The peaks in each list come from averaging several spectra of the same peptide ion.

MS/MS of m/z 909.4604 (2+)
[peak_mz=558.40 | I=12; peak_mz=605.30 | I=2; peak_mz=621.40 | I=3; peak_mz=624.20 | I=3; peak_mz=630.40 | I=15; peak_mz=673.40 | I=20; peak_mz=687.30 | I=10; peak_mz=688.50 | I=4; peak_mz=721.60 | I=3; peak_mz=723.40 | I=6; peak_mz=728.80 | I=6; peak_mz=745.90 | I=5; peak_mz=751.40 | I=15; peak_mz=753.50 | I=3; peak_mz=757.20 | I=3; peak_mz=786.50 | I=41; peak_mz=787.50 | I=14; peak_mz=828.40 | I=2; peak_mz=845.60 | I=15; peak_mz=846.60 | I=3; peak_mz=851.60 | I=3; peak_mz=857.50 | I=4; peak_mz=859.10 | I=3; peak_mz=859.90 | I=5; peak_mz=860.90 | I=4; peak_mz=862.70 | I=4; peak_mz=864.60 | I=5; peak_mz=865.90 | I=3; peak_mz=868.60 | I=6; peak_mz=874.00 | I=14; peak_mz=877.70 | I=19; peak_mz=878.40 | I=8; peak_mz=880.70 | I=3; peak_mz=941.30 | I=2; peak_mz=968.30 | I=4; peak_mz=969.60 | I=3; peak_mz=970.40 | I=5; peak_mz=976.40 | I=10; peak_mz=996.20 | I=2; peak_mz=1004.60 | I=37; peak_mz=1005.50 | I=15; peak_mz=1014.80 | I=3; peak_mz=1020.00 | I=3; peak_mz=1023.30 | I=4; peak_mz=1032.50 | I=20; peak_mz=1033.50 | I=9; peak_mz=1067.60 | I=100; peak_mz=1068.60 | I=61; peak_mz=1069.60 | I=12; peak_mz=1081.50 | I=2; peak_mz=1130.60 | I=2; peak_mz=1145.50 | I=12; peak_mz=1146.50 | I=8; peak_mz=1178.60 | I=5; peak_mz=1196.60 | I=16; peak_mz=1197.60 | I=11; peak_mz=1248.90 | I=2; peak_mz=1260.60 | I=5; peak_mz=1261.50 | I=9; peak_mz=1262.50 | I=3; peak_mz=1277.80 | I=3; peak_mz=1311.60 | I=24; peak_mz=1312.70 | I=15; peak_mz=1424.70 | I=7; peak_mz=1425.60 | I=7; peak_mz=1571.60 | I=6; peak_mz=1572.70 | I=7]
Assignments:
558.40,y5
605.30,b5-NH3
673.40,y6
723.40,a6
751.40,b6
786.50,y7
787.50,y7 isotope
859.90,y15++
1032.50,b9
1033.50,b9 isotope
1067.60,y10
1068.60,y10 isotope
1145.50,b10
1146.50,b10 isotope
1178.60,y11-H2O
1196.60,y11
1197.60,y11 isotope
1260.60,b11
1311.60,y12
1312.70,y12 isotope
1424.70,y13
1425.60,y13 isotope
1572.70,b14
Match: VM(ox)M(ox)IDEPAILDQAIAR (99%)
PTMs: oxidation on M2 and oxidation on M3; Chemical formula: C77H132N20O26S2; Monoisotopic mass: 1816.9063 Da; Matched intensity: 60%; Cleavages seen: 9 of 15; From protein: Sugar phosphatase YidA (yidA, P0A8Y5); Species: Escherichia coli; Stretches of unproven order: P7-I9, Q12-I14, A15-R16

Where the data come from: Sample species: Escherichia coli. Precursors were fragmented using CID. Low-resolution MS/MS; allow 0.5 m/z on fragment masses.